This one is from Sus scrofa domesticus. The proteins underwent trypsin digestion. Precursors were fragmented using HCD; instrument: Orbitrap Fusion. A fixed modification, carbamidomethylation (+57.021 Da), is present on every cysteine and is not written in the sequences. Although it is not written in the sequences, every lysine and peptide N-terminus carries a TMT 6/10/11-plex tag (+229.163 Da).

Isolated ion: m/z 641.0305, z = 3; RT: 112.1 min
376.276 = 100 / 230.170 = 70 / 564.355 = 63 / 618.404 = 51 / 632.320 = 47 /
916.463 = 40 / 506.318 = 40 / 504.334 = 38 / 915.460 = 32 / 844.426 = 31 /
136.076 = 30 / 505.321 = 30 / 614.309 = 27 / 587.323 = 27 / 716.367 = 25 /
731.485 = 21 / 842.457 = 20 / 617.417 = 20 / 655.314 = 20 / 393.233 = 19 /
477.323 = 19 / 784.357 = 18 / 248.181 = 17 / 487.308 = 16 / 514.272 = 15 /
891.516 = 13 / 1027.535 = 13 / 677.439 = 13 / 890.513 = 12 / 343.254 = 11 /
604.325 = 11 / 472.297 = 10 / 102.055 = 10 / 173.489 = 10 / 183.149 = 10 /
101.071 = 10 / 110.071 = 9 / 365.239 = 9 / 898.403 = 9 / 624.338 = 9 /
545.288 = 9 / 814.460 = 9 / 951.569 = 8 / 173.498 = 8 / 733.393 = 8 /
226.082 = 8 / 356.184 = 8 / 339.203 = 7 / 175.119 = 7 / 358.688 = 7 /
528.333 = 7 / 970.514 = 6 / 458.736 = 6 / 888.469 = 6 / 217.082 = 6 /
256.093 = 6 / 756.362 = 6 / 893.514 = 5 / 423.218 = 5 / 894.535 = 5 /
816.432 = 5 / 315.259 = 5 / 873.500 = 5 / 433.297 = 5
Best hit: SNGGSPIQGYIIEK
How sure: confident
Molecular formula: C80[13C]8H143N19[15N]2O26
Monoisotopic mass: 1920.0722 Da
Precursor mass error: -1.3 ppm
Intensity explained: 43%
Bonds covered: 9 of 13
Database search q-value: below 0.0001
Observed mass: 1920.070 Da
Stretches of unproven order: S1-G4, P6-I7
Peak identities:
immonium Q: 101.07
immonium E: 102.06
immonium Y: 136.08
whole tag: 230.17
int PIQ: 339.20
y1: 376.28
y2-H2O: 487.31
y2: 505.32
b4: 545.29
a5: 604.33
b5-H2O: 614.31
y3: 618.40
b5: 632.32
y4: 731.49
a7: 814.46
b7: 842.46
y6: 951.57
b8: 970.51
b9: 1027.54